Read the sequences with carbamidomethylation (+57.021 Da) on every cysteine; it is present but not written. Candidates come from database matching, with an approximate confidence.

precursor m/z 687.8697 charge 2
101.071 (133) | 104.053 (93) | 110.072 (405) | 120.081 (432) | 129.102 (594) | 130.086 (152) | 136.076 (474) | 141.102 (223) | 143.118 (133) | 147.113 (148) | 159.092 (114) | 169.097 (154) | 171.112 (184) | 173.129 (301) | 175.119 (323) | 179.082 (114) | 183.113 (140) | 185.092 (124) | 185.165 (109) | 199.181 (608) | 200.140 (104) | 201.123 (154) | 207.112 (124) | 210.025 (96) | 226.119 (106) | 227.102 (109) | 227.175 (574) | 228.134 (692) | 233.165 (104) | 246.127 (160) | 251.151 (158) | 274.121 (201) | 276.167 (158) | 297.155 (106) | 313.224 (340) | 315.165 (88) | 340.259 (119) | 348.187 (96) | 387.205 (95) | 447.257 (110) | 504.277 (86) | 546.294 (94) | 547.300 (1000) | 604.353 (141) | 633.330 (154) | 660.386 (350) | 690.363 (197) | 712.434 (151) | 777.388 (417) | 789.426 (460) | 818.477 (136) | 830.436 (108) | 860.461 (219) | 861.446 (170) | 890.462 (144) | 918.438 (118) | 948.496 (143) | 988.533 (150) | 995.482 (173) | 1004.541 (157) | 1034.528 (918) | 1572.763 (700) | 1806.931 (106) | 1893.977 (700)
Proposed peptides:
1. IGGLSSAEIPQFR, probability 99%
Theoretical neutral mass: 1373.7303 Da | Precursor error: -4.0 ppm | Intensity explained: 32% | Source protein: Dihydropyrimidine dehydrogenase [NADP(+)] (NEMVEDRAFT_v1g190441, A7SJG5) | Protein positions: 222-234 | Neutral mass: 1373.725 Da | Specificity: one end was not made by the enzyme
Peak identities: y4 at 547.300 | y9 at 1034.528 | b3 at 228.134 | y6 at 789.426 | F immonium at 120.081 | y5 at 660.386 | y1 at 175.119 | y7 at 860.461 | b2 at 171.112 | Q immonium at 101.071 | a2 at 143.118 | a3 at 200.140 | internal-GGLS at 315.165

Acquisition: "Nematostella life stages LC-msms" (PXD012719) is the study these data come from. The material is from Nematostella vectensis. The proteins were cleaved with trypsin. Data were collected on Q Exactive. Multiply charged fragments may be listed at their singly charged m/z, since the data were charge-deconvoluted.